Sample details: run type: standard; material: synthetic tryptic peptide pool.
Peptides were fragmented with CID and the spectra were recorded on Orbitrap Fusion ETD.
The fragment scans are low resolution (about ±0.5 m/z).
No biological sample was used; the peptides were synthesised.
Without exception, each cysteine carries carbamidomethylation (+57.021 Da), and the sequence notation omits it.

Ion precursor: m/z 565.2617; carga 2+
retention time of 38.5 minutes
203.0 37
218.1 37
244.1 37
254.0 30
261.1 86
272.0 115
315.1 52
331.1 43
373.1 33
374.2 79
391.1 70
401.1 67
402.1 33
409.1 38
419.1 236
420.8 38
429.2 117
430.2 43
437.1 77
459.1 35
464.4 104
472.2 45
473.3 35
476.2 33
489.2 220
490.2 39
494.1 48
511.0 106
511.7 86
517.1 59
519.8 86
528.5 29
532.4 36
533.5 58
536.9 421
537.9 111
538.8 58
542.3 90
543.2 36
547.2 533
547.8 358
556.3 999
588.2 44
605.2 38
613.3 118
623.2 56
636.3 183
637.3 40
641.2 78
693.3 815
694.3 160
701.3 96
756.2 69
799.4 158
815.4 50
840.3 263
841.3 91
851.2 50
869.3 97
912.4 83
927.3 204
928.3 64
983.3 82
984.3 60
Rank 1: N(deam)SSFGFDINK - 99%
PTMs: deamidation on N1 | Formula: C50H72N12O18 | Calculated monoisotopic mass: 1128.5088 Da | Precursor mass error: +0.1 ppm | Explained intensity: 58% | Observed mass: 1128.509 Da
Fragment annotation: 261.1: y2; 374.2: y3; 489.2: y4; 636.3: y5; 693.3: y6; 840.3: y7; 420.8: y7++; 927.3: y8; 464.4: y8++; 203.0: b2; 437.1: b4; 494.1: b5; 641.2: b6; 756.2: b7; 869.3: b8; 983.3: b9; 244.1: y2-NH3; 472.2: y4-NH3; 272.0: b3-H2O; 419.1: b4-H2O; 476.2: b5-H2O; 623.2: b6-H2O; 851.2: b8-H2O; 409.1: a4; 556.3: p-H2O++; 490.2: y4 13C; 637.3: y5 13C; 694.3: y6 13C; 841.3: y7 13C; 928.3: y8 13C; 984.3: b9 13C